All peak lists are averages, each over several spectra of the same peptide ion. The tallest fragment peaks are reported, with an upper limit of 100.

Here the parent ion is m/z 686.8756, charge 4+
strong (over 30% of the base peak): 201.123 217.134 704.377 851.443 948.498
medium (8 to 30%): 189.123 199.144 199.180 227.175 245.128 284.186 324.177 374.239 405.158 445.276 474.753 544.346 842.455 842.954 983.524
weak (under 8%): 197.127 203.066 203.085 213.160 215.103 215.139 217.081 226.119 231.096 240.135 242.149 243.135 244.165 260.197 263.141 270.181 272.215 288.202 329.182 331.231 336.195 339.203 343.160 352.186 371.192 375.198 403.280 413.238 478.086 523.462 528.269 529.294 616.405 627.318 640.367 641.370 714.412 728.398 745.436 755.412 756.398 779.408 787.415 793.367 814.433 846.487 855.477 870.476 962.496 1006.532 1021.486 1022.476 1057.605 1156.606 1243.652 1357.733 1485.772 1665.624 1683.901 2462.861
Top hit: VVDKSWVSRVAEVIDIPFC(cam)VAGGIK
Posterior probability: 0.99
Alternative assignments: none
PTMs: carbamidomethylation on C19 | Molecular formula: C125H202N32O35S | Share of listed intensity explained: 53% | Protein: Imidazole glycerol phosphate synthase subunit HisF (hisF, P60664) | Residues: 60-84 | Species: Escherichia coli
Assignments: y2 = 260.197 | y4 = 374.239 | y5 = 445.276 | y6 = 544.346 | y7 = 704.377 | y8 = 851.443 | y9 = 948.498 | y9 2+ = 474.753 | b2 = 199.144 | b5 = 529.294 | b7 = 814.433 | b13 2+ = 728.398 | b15 = 1683.901 | b15 2+ = 842.455 | int. VI = 213.160 | int. VD = 215.103 | int. PF-CO = 217.134 | int. PF = 245.128 | int. PFC(cam) = 405.158 | int. AEVI = 413.238 | b15 2+ 13C = 842.954

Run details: Species of origin: Escherichia coli. Fragmentation technique: HCD.